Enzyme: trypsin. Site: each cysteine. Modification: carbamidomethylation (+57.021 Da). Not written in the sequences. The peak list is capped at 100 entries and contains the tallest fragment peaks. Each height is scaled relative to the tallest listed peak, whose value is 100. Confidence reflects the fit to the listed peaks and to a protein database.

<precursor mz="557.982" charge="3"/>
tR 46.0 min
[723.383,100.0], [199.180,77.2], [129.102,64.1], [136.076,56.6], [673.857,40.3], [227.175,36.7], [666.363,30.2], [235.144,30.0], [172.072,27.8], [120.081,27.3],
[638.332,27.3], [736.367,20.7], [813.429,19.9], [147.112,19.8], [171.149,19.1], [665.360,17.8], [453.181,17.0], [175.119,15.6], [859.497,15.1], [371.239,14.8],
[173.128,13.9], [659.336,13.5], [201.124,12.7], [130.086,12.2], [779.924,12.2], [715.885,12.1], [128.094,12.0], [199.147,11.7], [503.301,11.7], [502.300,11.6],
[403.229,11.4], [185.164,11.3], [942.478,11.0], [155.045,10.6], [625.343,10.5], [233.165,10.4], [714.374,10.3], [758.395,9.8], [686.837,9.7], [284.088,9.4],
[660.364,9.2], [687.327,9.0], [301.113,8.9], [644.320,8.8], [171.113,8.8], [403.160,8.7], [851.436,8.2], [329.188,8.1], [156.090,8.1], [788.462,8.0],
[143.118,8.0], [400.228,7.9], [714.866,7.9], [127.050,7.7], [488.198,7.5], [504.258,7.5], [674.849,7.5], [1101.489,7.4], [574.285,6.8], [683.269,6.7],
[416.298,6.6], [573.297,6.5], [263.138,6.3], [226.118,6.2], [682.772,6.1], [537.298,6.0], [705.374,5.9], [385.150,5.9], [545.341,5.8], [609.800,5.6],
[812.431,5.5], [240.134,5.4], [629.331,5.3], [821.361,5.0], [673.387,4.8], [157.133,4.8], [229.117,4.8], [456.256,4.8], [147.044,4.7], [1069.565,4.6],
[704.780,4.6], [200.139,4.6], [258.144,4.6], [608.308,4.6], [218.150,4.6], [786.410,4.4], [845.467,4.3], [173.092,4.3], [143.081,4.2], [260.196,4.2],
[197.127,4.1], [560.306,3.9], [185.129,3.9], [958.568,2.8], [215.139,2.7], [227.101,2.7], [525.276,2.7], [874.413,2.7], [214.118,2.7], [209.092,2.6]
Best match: IIVASDDVAKDELRK [almost certain, 99%]
Monoisotopic mass: 1670.9203 Da; Matched intensity: 40%; Backbone bonds with an ion: 12 of 14; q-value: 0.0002; Observed mass: 1670.924 Da; Order not fixed by the main ion series: S5-D6, L13-R14
Assignments:
* 723.383 = y13^2
* 199.180 = a2
* 129.102 = y1-18
* 673.857 = y12^2
* 227.175 = b2
* 638.332 = y11^2
* 813.429 = b8
* 147.112 = y1
* 859.497 = y7
* 130.086 = y1-17
* 779.924 = y14^2
* 714.374 = b7
* 660.364 = y5
* 788.462 = y6
* 714.866 = y13-17^2
* 416.298 = y3
* 537.298 = y9^2
* 545.341 = y4
* 240.134 = internal VAS-18
* 629.331 = y11-18^2
* 200.139 = y3-17^2
* 258.144 = internal VAS
* 958.568 = y8
Likely co-fragmented peptide: GNEFYVNAAK, charge 2, m/z 556.77; its peaks: b2 172.072, y2 218.150, b3 301.113, y4 403.229, y5 502.300, y6 665.360, y7 812.431